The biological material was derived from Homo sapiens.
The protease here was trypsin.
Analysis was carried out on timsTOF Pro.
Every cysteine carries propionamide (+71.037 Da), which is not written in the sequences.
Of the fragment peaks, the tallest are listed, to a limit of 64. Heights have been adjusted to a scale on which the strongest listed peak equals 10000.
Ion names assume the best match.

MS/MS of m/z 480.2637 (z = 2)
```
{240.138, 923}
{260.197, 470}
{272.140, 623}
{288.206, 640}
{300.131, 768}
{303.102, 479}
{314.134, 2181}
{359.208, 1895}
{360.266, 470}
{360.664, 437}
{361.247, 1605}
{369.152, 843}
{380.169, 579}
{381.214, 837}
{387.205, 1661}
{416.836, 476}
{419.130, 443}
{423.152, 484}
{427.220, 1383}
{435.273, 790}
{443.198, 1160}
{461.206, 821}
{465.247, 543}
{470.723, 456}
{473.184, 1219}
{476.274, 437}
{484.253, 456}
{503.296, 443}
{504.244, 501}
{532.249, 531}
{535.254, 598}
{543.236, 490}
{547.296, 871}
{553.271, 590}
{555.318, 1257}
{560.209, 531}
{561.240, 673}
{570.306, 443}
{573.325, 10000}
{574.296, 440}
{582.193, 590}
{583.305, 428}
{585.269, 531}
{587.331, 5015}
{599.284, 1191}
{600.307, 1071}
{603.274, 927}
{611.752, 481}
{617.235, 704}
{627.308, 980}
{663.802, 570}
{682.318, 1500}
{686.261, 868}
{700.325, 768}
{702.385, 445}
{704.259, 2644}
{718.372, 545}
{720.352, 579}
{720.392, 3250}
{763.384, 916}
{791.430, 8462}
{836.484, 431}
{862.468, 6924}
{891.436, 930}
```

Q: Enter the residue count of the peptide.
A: The peptide has 9 residues.

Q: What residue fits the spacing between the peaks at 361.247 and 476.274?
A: The observed gap, 115.027, agrees with the residue mass of aspartate (D), 115.027.

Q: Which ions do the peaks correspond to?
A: {"b3": 240.138, "y2": 260.197, "PDT internal": 314.134, "a4": 359.208, "y3": 361.247, "b4": 387.205, "PDTI internal": 427.220, "FPDT internal": 461.206, "y4": 476.274, "b5": 484.253, "y5-H2O": 555.318, "y5": 573.325, "b6": 599.284, "b7-H2O": 682.318, "b7": 700.325, "y6-H2O": 702.385, "y6": 720.392, "y7": 791.430, "y8": 862.468}

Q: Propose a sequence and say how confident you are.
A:
1. PAAFPDTIK | firm

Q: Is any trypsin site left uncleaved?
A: No missed sites.

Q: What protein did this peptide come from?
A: Neurobeachin (NBEA, Q8NFP9), residues 1645 to 1653.

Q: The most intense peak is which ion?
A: m/z 573.325 represents y5, namely the last 5 residues (PDTIK), charge 1+.

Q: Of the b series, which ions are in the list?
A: b3, b4, b5, b6 and b7.